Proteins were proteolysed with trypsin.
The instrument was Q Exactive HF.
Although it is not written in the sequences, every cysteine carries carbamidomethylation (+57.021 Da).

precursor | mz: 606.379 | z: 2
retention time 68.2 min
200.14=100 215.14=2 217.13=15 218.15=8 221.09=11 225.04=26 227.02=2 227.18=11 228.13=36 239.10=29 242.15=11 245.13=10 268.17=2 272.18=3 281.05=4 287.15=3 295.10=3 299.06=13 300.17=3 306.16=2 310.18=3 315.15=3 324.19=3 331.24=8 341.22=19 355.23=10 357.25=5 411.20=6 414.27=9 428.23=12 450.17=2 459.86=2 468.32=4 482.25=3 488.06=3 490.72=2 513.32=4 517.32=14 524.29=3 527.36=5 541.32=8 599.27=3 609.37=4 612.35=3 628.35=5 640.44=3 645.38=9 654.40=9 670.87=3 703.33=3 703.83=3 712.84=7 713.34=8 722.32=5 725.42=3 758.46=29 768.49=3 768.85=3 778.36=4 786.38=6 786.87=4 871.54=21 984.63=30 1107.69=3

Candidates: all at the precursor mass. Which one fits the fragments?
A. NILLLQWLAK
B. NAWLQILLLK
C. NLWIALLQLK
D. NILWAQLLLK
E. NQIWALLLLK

(A)
Compare the matched b and y ions: 9 for A, 0 for B, 2 for C, 4 for D and 0 for E.

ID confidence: almost certain
Ions assigned:
a2 200.14
y2 218.15
IL internal 227.18
b2 228.13
LQ internal 242.15
WL-CO internal 272.18
QW-CO internal 287.15
WL internal 300.17
QW internal 315.15
b3-NH3 324.19
y3 331.24
b3 341.22
LLQ internal 355.23
LQW internal 428.23
y4 517.32
LLQW internal 541.32
y5-NH3 628.35
y5 645.38
y6 758.46
y7 871.54
y8 984.63